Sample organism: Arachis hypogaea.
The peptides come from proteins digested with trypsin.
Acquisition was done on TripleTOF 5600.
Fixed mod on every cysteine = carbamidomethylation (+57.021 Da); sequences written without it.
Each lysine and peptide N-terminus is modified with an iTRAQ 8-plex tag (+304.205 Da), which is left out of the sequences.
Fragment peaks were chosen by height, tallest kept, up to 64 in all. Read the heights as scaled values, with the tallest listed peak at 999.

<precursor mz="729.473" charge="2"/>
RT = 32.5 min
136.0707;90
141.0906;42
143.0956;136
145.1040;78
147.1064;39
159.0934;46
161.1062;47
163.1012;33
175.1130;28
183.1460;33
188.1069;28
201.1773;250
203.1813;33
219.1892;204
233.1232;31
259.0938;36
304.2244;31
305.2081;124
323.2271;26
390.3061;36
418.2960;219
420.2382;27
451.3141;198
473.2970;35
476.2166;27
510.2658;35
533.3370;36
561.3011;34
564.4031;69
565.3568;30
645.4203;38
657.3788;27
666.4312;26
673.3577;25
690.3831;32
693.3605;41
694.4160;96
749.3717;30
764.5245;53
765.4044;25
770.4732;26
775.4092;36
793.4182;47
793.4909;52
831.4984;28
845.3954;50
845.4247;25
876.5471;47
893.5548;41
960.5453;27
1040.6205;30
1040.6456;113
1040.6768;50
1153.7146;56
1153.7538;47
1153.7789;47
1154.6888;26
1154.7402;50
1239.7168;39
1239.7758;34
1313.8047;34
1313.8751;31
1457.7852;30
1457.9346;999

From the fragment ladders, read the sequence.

The precursor is at m/z 729.473, its charge is 2+, and its neutral mass is 1456.931 Da.

y-ion ladder, read starting at the C-terminus, from H2O plus a proton (19.018):
y1 451.3141: +432.2963 = K(+304.21)
y2 564.4031: +113.0890 = L/I
y4 764.5245: +200.1214 = tentatively L/I + S, or T + V, order unknown
y5 893.5548: +129.0303 = E
y6 1040.6205: +147.0657 = F
Final y -> MH+: 417.32 = L/I with the terminal +304.21

b ladder as read from the N-terminus, with a proton (1.007) as the base:
b1 418.2960: +417.2887 = L/I with the terminal +304.21
b2 565.3568: +147.0608 = F
b3 694.4160: +129.0592 = E
b4 793.4909: +99.0749 = V
Interval from the last b ion to the full peptide (MH+ less H2O): 646.44 = residues not identified by this step

b 793.4909 plus y 564.4031 differs from the neutral mass plus two protons by 101.05 = T

The peptide in the match is IFEVTLK, at 1456.911 Da by calculation. The steps do not tell L from I, so the letters chosen there are not shown by the ladders.

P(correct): 98%
Explained peaks: [(451.3141, "y1"), (564.4031, "y2"), (764.5245, "y4"), (893.5548, "y5"), (1040.6205, "y6"), (418.2960, "b1"), (565.3568, "b2"), (694.4160, "b3"), (793.4909, "b4"), (876.5471, "y5-NH3"), (390.3061, "a1")]